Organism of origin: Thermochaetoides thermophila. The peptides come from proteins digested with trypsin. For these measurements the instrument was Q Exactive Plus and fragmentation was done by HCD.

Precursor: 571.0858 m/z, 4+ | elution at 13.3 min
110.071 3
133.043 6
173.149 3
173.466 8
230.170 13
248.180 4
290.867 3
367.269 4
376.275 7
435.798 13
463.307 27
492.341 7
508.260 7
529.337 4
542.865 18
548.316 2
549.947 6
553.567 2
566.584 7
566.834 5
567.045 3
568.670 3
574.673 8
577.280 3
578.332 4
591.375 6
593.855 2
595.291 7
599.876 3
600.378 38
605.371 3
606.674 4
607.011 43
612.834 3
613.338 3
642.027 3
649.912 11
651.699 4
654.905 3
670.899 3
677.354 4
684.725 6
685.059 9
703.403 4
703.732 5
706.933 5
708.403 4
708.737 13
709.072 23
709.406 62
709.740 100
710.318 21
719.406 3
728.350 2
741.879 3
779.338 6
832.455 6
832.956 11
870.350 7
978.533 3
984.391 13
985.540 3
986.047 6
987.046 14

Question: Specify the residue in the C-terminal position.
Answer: K, lysine.

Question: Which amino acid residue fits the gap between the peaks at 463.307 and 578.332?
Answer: The two peaks differ by 115.025; this matches asparagine (N) with deamidation, residue mass 115.027.

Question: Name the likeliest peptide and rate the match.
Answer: (tmt)-VK(tmt)LEEEC(cam)K(tmt)N(deam)SK(tmt)
Estimated confidence: 99%

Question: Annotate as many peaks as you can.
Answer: y1 (376.275), y2 (463.307), y3 (578.332), y5++ (548.316), y6++ (612.834), y7++ (677.354), y8++ (741.879), y10+++ (651.699), b5++ (529.337), b6++ (593.855), b8+++ (568.670), b9+++ (607.011), precursor-H2O++++ (566.584), precursor-NH3++++ (566.834), imm. C(cam) (133.043), intact tag (230.170), y6++ iso1 (613.338)